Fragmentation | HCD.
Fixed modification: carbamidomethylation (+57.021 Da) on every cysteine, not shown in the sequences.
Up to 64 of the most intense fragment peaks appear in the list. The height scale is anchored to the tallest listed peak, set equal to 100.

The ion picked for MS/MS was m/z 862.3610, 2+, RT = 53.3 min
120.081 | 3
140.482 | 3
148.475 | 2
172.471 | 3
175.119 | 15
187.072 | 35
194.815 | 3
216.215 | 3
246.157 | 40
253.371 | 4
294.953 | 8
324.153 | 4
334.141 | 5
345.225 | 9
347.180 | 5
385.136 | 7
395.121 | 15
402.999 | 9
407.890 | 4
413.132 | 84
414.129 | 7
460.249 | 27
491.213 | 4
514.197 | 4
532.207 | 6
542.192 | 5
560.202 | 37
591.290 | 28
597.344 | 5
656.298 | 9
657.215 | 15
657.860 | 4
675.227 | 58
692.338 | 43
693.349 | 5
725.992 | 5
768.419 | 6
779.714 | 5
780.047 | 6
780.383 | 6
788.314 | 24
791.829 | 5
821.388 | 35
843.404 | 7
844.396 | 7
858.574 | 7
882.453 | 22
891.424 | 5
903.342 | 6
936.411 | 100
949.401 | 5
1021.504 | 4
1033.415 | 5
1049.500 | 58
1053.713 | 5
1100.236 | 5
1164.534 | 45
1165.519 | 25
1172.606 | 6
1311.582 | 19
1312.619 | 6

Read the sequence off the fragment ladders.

Precursor at m/z 862.3610 and 2+, hence neutral mass 1722.707 Da.

y series, reading in from the C-terminus, initial value water plus a proton (19.018):
y1 175.119: +156.101 = R
y2 246.157: +71.038 = A
y3 345.225: +99.068 = V
y4 460.249: +115.024 = D
y5 591.290: +131.041 = M
y6 692.338: +101.048 = T
y7 821.388: +129.050 = E
y8 936.411: +115.023 = D
y9 1049.500: +113.089 = L/I
y10 1164.534: +115.034 = D
Gap from the last y ion to MH+: 559.18 = a gap, left open

For the b series, read from the N-terminus and start from a proton (1.007):
b(n) 413.132: +412.125 = a gap, left open
b(n) 560.202: +147.070 = F
b(n) 675.227: +115.025 = D
b(n) 788.314: +113.087 = L/I
b(n) 903.342: +115.028 = D

That gives [412.125 Da]FDLDETMDVAR; these steps do not settle the rest. I and L are not distinguished.

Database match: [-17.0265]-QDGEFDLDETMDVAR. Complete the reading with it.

The gap of 412.125 is [-17.0265]-QDGE, calculated 412.123.
Peptide mass: 1722.704 Da (calculated).

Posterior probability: 99%
Fragment annotation:
Imm-F: 120.081
y1: 175.119
internal-GE: 187.072
y2: 246.157
internal-GEF: 334.141
y3: 345.225
a4: 385.136
b4-18: 395.121
b4: 413.132
y4: 460.249
internal-FDLD: 491.213
a5: 532.207
b5-18: 542.192
b5: 560.202
y5: 591.290
y11^2: 656.298
b6-18: 657.215
b6: 675.227
y6: 692.338
b7: 788.314
y7: 821.388
b8: 903.342
y8: 936.411
y9: 1049.500
y10: 1164.534
y11: 1311.582